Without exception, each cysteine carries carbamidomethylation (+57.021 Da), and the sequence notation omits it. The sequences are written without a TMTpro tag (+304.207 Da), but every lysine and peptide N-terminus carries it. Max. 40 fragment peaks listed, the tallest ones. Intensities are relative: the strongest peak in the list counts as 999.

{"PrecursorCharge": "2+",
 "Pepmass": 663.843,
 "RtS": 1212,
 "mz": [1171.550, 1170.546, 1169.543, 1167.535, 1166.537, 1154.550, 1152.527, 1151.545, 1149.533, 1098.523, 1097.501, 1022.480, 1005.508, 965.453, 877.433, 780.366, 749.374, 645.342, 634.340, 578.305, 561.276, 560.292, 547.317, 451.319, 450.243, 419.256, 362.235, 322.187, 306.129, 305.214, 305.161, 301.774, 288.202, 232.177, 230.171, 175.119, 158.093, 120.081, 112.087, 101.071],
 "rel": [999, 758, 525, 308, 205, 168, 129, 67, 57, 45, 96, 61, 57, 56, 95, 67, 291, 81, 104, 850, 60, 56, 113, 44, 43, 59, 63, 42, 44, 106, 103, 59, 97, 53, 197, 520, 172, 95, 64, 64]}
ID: GGQSDQQFR (confidence 0.99)
Monoisotopic mass: 1325.6649 Da | Explained intensity: 44% | Cleavages seen: 8 of 8 | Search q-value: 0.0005 | Stretches of unproven order: none
Assigned peaks: [(578.305, "y4"), (175.119, "y1"), (749.374, "b5"), (158.093, "y1-NH3"), (547.317, "b3"), (305.214, "tag ion"), (634.340, "b4"), (305.161, "y2-NH3"), (877.433, "b6"), (120.081, "imm F"), (780.366, "y6"), (112.087, "imm R-NH3"), (101.071, "imm Q"), (362.235, "b1"), (561.276, "y4-NH3"), (419.256, "b2"), (1005.508, "b7"), (560.292, "y4-H2O"), (965.453, "y8"), (450.243, "y3"), (322.187, "y2")]

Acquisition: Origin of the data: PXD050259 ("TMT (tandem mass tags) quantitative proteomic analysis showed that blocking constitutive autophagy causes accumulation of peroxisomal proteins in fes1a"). The material is from Arabidopsis thaliana. Recorded for this sample: material: seedlings; medium: MS solid medium. Cleaved with trypsin. Instrument: Q Exactive HF; fragmentation: HCD.